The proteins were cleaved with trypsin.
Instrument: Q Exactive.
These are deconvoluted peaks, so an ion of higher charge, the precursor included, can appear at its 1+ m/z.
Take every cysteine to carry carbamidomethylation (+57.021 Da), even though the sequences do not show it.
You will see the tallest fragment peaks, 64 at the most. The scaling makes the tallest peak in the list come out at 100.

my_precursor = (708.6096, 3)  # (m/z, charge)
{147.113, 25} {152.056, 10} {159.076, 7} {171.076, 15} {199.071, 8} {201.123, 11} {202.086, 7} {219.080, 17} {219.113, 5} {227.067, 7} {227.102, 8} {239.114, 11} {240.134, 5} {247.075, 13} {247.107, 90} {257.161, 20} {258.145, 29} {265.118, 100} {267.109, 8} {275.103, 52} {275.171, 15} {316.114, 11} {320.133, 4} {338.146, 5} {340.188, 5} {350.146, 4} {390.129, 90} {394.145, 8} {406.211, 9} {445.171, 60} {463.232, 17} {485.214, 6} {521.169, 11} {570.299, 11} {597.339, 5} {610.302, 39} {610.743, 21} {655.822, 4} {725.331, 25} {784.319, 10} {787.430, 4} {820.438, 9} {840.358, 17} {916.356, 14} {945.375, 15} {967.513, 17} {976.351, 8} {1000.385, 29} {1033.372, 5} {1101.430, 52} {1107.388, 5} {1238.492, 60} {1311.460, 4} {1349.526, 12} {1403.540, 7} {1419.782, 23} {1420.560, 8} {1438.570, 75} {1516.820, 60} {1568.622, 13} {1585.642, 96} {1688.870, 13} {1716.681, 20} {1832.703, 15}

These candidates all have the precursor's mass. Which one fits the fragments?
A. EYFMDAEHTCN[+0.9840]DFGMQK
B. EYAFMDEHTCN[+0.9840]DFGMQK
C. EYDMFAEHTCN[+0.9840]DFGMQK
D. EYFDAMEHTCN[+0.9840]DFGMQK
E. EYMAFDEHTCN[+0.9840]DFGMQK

C

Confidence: near certain
Assigned peaks: a2 = 265.118, y13 = 1585.642, b3-H2O = 390.129, y12 = 1438.570, y10 = 1238.492, y9 = 1101.430, b2-H2O = 275.103, y5 = 610.302, y8 = 1000.385, y2-NH3 = 258.145, y1 = 147.113, y6 = 725.331, y10-H2O 2+ = 610.743, y2-H2O = 257.161, y14 = 1716.681, y4 = 463.232, y7 = 840.358, int. DM-CO = 219.080, y2 = 275.171, y15 2+ = 916.356, y13-NH3 = 1568.622, int. DM = 247.075, y11-H2O = 1349.526, int. HT = 239.114, b4-H2O = 521.169, y13-H2O 2+ = 784.319, y3 = 406.211, int. EH = 267.109, y12-H2O = 1420.560, int. DMF = 394.145, int. FAEH = 485.214, int. FA = 219.113, int. AEH = 338.146, int. AEH-H2O = 320.133